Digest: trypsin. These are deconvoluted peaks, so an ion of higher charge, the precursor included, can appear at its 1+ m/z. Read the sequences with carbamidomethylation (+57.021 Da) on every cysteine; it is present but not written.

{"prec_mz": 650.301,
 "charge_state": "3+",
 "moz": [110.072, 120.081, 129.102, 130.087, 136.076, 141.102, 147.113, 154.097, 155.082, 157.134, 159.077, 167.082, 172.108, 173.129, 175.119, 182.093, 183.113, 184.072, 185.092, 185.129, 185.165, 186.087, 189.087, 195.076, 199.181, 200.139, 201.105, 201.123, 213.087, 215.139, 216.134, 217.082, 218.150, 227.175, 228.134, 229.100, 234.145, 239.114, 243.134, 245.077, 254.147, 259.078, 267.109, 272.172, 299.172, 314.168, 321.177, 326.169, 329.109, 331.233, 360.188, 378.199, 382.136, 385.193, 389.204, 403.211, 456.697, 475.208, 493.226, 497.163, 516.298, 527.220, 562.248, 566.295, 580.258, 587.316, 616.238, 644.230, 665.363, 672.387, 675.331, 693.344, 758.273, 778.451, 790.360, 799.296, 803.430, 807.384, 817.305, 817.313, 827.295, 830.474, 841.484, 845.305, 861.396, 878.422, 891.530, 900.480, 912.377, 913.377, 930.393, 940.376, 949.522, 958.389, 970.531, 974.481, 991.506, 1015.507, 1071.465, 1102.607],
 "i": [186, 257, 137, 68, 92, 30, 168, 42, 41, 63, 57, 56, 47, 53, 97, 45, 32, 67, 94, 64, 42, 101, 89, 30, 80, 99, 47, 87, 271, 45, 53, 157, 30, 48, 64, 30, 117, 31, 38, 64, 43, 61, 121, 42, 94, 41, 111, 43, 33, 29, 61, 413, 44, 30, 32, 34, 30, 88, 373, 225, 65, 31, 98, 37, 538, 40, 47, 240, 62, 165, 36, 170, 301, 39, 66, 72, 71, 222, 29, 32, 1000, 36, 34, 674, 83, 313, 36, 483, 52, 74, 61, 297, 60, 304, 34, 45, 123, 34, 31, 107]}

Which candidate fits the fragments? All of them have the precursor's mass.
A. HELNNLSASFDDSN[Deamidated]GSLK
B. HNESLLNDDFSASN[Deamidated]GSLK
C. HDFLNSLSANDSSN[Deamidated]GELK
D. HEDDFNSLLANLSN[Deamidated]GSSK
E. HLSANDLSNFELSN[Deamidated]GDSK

Option: D; peptide: HEDDFNSLLANLSN[Deamidated]GSSK. Matches among the b and y ions: 2 for A, 1 for B, 1 for C, 18 for D and 2 for E.

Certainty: firm, 99%
Peak identities: 147.113: y1, 234.145: y2, 321.177: y3, 378.199: y4, 493.226: y5, 580.258: y6, 693.344: y7, 807.384: y8, 878.422: y9, 991.506: y10, 267.109: b2, 382.136: b3, 497.163: b4, 644.230: b5, 758.273: b6, 845.305: b7, 958.389: b8, 1071.465: b9, 129.102: y1-H2O, 130.087: y1-NH3, 216.134: y2-H2O, 360.188: y4-H2O, 562.248: y6-H2O, 675.331: y7-H2O, 790.360: y8-NH3, 861.396: y9-NH3, 974.481: y10-NH3, 827.295: b7-H2O, 940.376: b8-H2O, 239.114: a2, 616.238: a5, 817.313: a7, 930.393: a8, 157.134: internal LA-CO, 173.129: internal SL-CO, 183.113: internal SL-H2O, 185.129: internal LA, 186.087: internal AN, 199.181: internal LL-CO, 200.139: internal NL-CO, 201.123: internal SL, 217.082: internal ED-CO, 227.175: internal LL, 228.134: internal NL, 245.077: internal ED, 299.172: internal LAN, 110.072: imm. H, 120.081: imm. F